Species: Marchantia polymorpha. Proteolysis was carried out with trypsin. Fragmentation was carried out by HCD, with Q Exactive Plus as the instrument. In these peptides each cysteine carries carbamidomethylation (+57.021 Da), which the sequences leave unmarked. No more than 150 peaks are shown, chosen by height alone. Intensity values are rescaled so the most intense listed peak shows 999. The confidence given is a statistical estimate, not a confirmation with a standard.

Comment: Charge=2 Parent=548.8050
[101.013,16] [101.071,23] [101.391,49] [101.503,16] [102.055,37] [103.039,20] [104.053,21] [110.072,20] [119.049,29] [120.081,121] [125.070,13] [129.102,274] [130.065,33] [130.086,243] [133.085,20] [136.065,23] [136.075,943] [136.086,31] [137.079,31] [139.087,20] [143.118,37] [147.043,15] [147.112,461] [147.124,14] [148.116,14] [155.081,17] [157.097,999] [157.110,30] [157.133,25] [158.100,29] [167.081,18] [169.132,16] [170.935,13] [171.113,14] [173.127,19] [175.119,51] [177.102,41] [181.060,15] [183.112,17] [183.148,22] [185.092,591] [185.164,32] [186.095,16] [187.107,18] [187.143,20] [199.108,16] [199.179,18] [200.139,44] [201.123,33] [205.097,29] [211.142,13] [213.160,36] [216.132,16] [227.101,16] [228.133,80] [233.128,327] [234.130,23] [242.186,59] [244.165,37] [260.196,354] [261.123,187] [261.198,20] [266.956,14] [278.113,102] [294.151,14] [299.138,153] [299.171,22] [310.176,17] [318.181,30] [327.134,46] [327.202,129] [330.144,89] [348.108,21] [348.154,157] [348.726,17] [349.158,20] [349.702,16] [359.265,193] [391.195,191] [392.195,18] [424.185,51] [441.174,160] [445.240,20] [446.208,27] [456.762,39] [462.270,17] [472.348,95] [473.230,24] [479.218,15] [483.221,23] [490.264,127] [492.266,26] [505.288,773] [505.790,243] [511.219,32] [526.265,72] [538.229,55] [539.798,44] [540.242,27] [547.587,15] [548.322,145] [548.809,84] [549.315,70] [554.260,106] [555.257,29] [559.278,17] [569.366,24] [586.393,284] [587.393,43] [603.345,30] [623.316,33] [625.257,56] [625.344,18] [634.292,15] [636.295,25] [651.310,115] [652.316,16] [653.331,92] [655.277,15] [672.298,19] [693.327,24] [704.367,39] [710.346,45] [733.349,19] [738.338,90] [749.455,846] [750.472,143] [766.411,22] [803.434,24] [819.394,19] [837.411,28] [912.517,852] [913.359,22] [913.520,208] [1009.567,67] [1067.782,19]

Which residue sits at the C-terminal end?
Lysine (K).

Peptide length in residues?
It has 9 residues.

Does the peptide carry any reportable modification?
No modifications to list.

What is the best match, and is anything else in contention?
- SPYYNIVLK (very high, 99%)

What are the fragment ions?
y1-H2O = 129.102; y1-NH3 = 130.086; imm Y = 136.075; imm Y iso1 = 137.079; y1 = 147.112; y1 iso1 = 148.116; a2 = 157.097; a2 iso1 = 158.100; b2-H2O = 167.081; b2 = 185.092; int. IV-CO = 185.164; b2 iso1 = 186.095; int. NI-CO = 200.139; int. IV = 213.160; int. NI = 228.133; int. PY-CO = 233.128; int. PY-CO iso1 = 234.130; y2-H2O = 242.186; y2 = 260.196; int. PY = 261.123; y2 iso1 = 261.198; int. YN = 278.113; int. YY-CO = 299.138; int. YY = 327.134; int. NIV = 327.202; b3-H2O = 330.144; b3 = 348.154; b3 iso1 = 349.158; y3 = 359.265; int. YNI = 391.195; int. YNI iso1 = 392.195; int. PYY = 424.185; int. YYN = 441.174; y7++ = 456.762; y4 = 472.348; a4 = 483.221; int. YNIV = 490.264; y8++ = 505.288; y8++ iso1 = 505.790; b4 = 511.219; int. PYYN = 538.229; p-H2O++ = 539.798; int. YYNI = 554.260; y5-NH3 = 569.366; y5 = 586.393; y5 iso1 = 587.393; b5 = 625.257; int. PYYNI = 651.310; int. PYYNI iso1 = 652.316; a6 = 710.346; b6 = 738.338; y6 = 749.455; b7-H2O = 819.394; b7 = 837.411; y7 = 912.517; y7 iso1 = 913.520; y8 = 1009.567

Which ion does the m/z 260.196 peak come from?
The annotation at m/z 260.196 is y2, which stands for the last 2 residues (LK), charge 1+.

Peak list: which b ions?
b2, b3, b4, b5, b6 and b7.

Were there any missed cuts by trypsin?
Zero missed sites.